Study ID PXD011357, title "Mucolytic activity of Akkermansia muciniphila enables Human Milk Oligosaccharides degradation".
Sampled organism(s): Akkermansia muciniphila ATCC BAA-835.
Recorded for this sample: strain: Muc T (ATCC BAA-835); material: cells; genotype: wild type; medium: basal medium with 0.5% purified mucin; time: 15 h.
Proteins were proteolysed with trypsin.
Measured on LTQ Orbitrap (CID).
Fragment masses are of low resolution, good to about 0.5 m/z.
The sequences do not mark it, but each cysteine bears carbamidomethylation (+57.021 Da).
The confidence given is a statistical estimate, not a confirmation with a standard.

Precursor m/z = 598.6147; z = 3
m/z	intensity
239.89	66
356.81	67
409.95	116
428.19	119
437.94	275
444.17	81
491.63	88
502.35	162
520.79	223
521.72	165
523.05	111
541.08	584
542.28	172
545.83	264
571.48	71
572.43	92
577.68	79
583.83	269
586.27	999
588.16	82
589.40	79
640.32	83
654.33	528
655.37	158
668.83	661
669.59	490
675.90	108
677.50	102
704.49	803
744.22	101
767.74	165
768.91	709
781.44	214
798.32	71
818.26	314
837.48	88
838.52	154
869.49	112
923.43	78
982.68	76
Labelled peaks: {"y9 2+": 520.79, "y11 2+": 675.90, "y12 2+": 704.49, "y13 2+": 768.91, "y14 2+": 818.26, "b5": 444.17}
Proposed peptide: GTVEGFYGTPWSHEAR (0.90)
Elemental formula: C81H112N22O25
Theoretical neutral mass: 1792.8169 Da
Matched intensity: 24%
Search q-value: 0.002
Protein match: Hyalurononglucosaminidase (Amuc_0052, B2ULA9)
Position in protein: 129-144
Order not shown by the fragments: G1-T2, F6-Y7, G8-R16